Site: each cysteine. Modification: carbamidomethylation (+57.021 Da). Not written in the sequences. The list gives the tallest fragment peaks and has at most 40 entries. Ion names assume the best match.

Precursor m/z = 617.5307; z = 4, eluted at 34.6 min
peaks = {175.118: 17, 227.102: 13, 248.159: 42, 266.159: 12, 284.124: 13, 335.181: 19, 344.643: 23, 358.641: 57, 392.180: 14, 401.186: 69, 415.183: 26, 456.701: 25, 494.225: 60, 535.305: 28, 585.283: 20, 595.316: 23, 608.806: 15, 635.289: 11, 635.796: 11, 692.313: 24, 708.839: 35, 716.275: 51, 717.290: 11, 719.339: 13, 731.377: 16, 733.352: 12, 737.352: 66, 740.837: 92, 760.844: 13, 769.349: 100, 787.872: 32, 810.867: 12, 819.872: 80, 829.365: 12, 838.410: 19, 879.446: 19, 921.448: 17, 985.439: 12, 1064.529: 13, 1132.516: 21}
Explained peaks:
m/z 248.16: y2
m/z 535.31: y5
m/z 838.41: y8
m/z 985.44: y9
m/z 1132.52: y10
m/z 635.29: y11 2+
m/z 692.31: y13 2+
m/z 740.84: y14 2+
m/z 769.35: y15 2+
m/z 819.87: y16 2+
m/z 266.16: b2
m/z 716.28: b6
m/z 358.64: b6 2+
m/z 829.37: b7
m/z 415.18: b7 2+
m/z 494.23: b9 2+
m/z 921.45: y9-CH4SO
m/z 708.84: y14-CH4SO 2+
m/z 737.35: y15-CH4SO 2+
m/z 760.84: y15-NH3 2+
m/z 787.87: y16-CH4SO 2+
m/z 810.87: y16-H2O 2+
m/z 335.18: b3-H3PO4
m/z 731.38: b7-H3PO4
m/z 456.70: b8-H2O 2+
m/z 284.12: internal PGE
m/z 635.80: y11 2+ isotope
Call: KHS[Phospho]PGEITGPGGHFM[Oxidation]TSDSSLTK [99%]
Formula: C101H160N29O39PS | Mass error: +2.0 ppm | Share of listed intensity explained: 78% | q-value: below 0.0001 | Source protein: Microtubule-associated protein 1A (Map1a, Q9QYR6) | Location: 1287-1309 | Taxon: Mus musculus | Precursor neutral mass: 2466.094 Da

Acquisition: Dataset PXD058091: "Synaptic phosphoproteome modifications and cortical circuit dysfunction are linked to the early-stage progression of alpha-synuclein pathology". Organism(s): Mus musculus. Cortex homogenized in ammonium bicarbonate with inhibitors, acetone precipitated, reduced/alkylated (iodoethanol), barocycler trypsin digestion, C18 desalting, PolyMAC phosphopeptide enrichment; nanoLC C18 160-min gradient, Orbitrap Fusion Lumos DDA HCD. Enzyme used for proteolysis: trypsin. Tandem mass spectra were obtained on Orbitrap Fusion Lumos by means of HCD fragmentation.